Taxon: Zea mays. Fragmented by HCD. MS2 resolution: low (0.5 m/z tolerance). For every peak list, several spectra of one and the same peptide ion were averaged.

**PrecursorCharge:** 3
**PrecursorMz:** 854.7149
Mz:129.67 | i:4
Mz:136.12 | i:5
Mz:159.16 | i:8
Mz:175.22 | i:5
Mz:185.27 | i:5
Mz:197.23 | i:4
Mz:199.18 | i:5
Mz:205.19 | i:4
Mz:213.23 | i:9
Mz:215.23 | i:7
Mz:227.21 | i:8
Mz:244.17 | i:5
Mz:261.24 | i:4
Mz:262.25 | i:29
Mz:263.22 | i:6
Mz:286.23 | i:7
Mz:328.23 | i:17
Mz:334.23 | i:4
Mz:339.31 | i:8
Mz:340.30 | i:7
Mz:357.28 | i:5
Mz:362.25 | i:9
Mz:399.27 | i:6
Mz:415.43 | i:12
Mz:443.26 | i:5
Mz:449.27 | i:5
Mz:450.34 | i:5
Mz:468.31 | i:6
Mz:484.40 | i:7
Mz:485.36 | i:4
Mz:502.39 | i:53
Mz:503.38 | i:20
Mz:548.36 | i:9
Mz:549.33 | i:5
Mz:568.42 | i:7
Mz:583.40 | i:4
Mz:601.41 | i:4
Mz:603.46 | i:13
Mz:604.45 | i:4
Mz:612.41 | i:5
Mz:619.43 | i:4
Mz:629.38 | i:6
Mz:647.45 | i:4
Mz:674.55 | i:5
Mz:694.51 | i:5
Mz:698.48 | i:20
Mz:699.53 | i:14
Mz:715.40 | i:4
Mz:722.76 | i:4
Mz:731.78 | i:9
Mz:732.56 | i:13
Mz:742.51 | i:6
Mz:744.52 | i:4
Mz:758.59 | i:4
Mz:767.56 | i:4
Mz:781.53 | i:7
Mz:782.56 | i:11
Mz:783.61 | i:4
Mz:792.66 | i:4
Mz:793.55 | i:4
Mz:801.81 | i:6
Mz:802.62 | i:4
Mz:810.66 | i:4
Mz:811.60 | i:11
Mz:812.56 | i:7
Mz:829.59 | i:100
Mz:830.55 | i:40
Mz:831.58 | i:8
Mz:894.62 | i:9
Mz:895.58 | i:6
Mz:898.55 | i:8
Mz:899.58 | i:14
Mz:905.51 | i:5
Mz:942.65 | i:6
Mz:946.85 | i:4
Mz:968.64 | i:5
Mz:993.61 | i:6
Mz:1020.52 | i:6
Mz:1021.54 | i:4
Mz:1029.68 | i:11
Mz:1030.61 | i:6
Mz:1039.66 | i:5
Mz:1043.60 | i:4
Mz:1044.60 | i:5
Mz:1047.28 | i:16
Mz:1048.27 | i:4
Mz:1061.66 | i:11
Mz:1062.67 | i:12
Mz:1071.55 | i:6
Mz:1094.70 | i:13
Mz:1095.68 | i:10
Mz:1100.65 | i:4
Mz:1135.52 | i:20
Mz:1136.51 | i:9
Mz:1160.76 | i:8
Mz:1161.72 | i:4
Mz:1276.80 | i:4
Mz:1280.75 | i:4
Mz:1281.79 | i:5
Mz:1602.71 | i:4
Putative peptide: M[+15.9949]GTDAHLYDDPDDASIPELLDSR
How sure: 0.99
Modifications: oxidation on M1
Calculated monoisotopic mass: 2561.1228 Da
Intensity explained: 35%
Residues whose order the peaks leave open: M1-G2, T3-D4, A5-H6, P11-D12, L19-D21
Peak assignments: 136.12 imm Y, 175.22 y1, 205.19 b2, 262.25 y2, 415.43 y7^2, 568.42 b10^2, 603.46 y5, 604.45 y5 13C, 629.38 b6, 674.55 b12^2, 731.78 b13^2, 732.56 y6, 742.51 b7, 767.56 b14^2, 829.59 y7 or y15^2, 905.51 b8, 942.65 y8, 1020.52 b9, 1021.54 b9 13C, 1029.68 y9, 1030.61 y9 13C, 1062.67 y19-H2O^2, 1071.55 y19^2, 1100.65 y10, 1135.52 b10, 1136.51 b10 13C, 1602.71 b15-H2O